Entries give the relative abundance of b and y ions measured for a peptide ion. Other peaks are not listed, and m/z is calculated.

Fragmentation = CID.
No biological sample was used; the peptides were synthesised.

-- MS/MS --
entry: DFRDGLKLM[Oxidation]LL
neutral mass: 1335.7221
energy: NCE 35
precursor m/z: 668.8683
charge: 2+
m/z;intensity;Ion
245.1860;0.02;y2
373.7459;0.03;y6 2+
392.2214;0.04;y3
419.2037;0.05;b3
473.2613;0.03;b8 2+
505.3054;0.04;y4
534.2307;0.08;b4
537.8206;0.10;y9 2+
546.7789;0.18;b9 2+
591.2521;0.02;b5
603.3210;0.52;b10 2+
611.3549;1.00;y10 2+
633.4004;0.06;y5
704.3362;0.15;b6
803.5059;0.06;y7
832.4312;0.11;b7
918.5328;0.02;y8
945.5153;0.07;b8
1092.5507;0.02;b9

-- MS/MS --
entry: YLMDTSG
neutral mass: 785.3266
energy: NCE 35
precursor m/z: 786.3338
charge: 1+
m/z;intensity;Ion
264.1190;0.03;y3
277.1547;0.13;b2
379.1460;0.06;y4
408.1952;0.07;b3
510.1864;0.30;y5
523.2221;0.45;b4
623.2705;0.04;y6
624.2698;1.00;b5
711.3018;0.83;b6

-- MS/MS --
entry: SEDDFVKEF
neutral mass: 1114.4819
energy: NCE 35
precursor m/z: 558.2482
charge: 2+
m/z;intensity;Ion
166.0863;0.23;y1
217.0819;0.16;b2
295.1288;0.08;y2
332.1089;0.15;b3
392.6974;0.36;y6 2+
411.1874;0.17;b7 2+
423.2238;0.83;y3
447.1358;0.10;b4
450.2109;0.05;y7 2+
475.7087;1.00;b8 2+
514.7322;0.22;y8 2+
522.2922;0.38;y4
594.2042;0.01;b5
669.3607;0.13;y5
693.2726;0.20;b6
784.3876;0.13;y6
821.3676;0.10;b7
899.4146;0.32;y7
950.4102;0.48;b8

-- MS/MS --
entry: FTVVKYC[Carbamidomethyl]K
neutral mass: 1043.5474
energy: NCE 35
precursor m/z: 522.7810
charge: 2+
m/z;intensity;Ion
249.1234;0.25;b2
299.6545;0.04;y4 2+
307.1435;0.10;y2
348.1918;0.13;b3
349.1887;0.04;y5 2+
398.7229;0.77;y6 2+
447.2602;0.13;b4
449.2468;0.55;y7 2+
470.2068;0.45;y3
575.3552;0.04;b5
598.3018;0.63;y4
697.3702;0.96;y5
738.4185;0.06;b6
796.4386;1.00;y6
897.4863;0.08;y7
898.4492;0.17;b7

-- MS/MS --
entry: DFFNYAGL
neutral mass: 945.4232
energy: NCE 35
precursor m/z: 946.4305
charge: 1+
m/z;intensity;Ion
410.1711;0.02;b3
423.2238;0.03;y4
524.2140;0.10;b4
537.2667;0.06;y5
684.3351;0.11;y6
687.2773;0.94;b5
758.3144;1.00;b6
815.3359;0.32;b7

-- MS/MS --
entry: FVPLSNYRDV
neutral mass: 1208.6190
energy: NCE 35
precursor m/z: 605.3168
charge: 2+
m/z;intensity;Ion
247.1441;0.03;b2
482.2484;1.00;y8 2+
546.7773;0.02;b9 2+
753.3526;0.03;y6
963.4894;0.14;y8

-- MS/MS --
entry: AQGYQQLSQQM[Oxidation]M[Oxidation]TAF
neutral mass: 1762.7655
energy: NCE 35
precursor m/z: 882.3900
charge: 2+
m/z;intensity;Ion
338.1711;0.02;y3
420.1878;0.08;b4
485.2065;0.05;y4
548.2463;0.12;b5
632.2418;0.15;y5
676.3049;0.20;b6
760.3004;0.29;y6
789.3890;1.00;b7
975.3911;0.86;y8
1004.4796;0.37;b9
1088.4751;0.18;y9
1132.5382;0.23;b10
1216.5337;0.14;y10
1279.5736;0.12;b11
1344.5923;0.08;y11
1426.6090;0.08;b12

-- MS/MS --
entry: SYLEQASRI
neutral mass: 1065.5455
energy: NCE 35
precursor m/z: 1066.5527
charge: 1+
m/z;intensity;Ion
364.1867;0.07;b3
375.2350;0.03;y3
446.2722;0.05;y4
493.2293;0.09;b4
574.3307;0.90;y5
621.2878;0.07;b5
692.3250;0.15;b6
703.3734;0.07;y6
779.3570;0.05;b7
816.4574;0.09;y7
935.4581;1.00;b8
979.5208;0.04;y8

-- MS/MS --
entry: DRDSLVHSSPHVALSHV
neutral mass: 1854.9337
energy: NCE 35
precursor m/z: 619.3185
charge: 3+
m/z;intensity;Ion
237.6008;0.04;b4 2+
255.1452;0.13;y2
272.1353;0.04;b2
294.1428;0.01;b5 2+
342.1772;0.09;y3
381.7165;0.09;y7 2+
387.1623;0.07;b3
412.2065;0.39;b7 2+
430.2429;0.17;y8 2+
455.2613;0.24;y4
473.7589;0.01;y9 2+
474.1943;0.04;b4
499.2385;0.21;b9 2+
517.2749;0.09;y10 2+
526.2984;0.21;y5
547.7649;0.16;b10 2+
587.2784;0.26;b5
625.3668;0.07;y6
635.3386;0.03;y12 2+
665.8286;0.24;b12 2+
686.3468;0.50;b6
691.8806;0.01;y13 2+
701.3471;0.46;b13 2+
735.3966;0.13;y14 2+
757.8892;0.30;b14 2+
762.4257;0.10;y7
792.9101;1.00;y15 2+
801.4052;0.51;b15 2+
823.4057;0.17;b7
859.4785;0.40;y8
869.9346;0.13;b16 2+
870.9606;0.01;y16 2+
910.4377;0.06;b8
946.5105;0.13;y9
997.4697;0.17;b9
1033.5425;0.20;y10

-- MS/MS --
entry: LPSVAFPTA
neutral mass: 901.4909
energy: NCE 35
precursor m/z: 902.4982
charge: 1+
m/z;intensity;Ion
288.1554;0.08;y3
397.2445;0.03;b4
435.2238;0.20;y4
468.2816;0.11;b5
506.2609;0.02;y5
605.3293;0.02;y6
615.3501;1.00;b6
692.3614;0.02;y7
712.4028;0.06;b7
789.4141;0.04;y8
813.4505;0.11;b8

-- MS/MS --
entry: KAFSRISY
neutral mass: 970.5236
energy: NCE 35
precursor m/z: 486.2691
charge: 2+
m/z;intensity;Ion
182.0812;0.14;y1
200.1394;0.05;b2
269.1132;0.06;y2
295.6741;0.02;b5 2+
313.1689;0.02;y5 2+
347.2078;0.02;b3
352.2161;0.04;b6 2+
382.1973;0.07;y3
386.7030;0.08;y6 2+
395.7321;0.19;b7 2+
422.2216;0.05;y7 2+
434.2398;0.01;b4
538.2984;0.04;y4
590.3409;0.04;b5
625.3304;0.20;y5
703.4250;0.05;b6
772.3988;0.74;y6
790.4570;0.08;b7
843.4359;1.00;y7

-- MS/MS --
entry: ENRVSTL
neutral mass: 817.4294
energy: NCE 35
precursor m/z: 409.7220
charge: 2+
m/z;intensity;Ion
132.1019;0.12;y1
233.1496;0.20;y2
320.1816;0.08;y3
344.1747;0.08;b6 2+
345.2007;0.04;y6 2+
400.1939;1.00;b3
499.2623;0.07;b4
575.3511;0.03;y5
586.2944;0.08;b5
687.3420;0.13;b6